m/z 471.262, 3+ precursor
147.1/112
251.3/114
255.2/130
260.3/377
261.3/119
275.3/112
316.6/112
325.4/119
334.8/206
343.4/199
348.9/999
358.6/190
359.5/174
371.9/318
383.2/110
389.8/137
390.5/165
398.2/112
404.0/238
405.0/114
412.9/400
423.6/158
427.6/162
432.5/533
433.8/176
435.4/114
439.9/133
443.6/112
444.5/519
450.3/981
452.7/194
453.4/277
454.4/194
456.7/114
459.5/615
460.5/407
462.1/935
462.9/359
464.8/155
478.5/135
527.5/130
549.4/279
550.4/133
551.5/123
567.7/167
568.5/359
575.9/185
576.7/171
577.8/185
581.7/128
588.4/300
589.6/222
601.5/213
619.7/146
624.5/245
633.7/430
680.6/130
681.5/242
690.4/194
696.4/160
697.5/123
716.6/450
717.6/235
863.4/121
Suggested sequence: IHQVAM[+15.9949]QQTVLK
Est. probability: 0.99
Modified residues: oxidation on M6
Chemical formula: C61H106N18O18S
Explained intensity: 31%
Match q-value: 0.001
Precursor neutral mass: 1410.764 Da
Order taken from the database: I1-H2, Q3-A5, Q8-T9
Peak assignments: 348.9 (b6++), 432.5 (y7++), 716.6 (y6), 633.7 (b11++), 412.9 (b7++), 260.3 (y2), 588.4 (y5), 549.4 (b5), 404.0 (b7-H2O++), 717.6 (y6 13C), 696.4 (b6), 550.4 (b5 13C), 527.5 (b9++), 251.3 (b2), 147.1 (y1), 275.3 (b5++)

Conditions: Organisms in this study: Bathymodiolus thermophilus and Bathymodiolus azoricus. Recorded for this sample: material: gill tissue. Protein cleavage by trypsin. The fragment scans are low resolution (about ±0.5 m/z).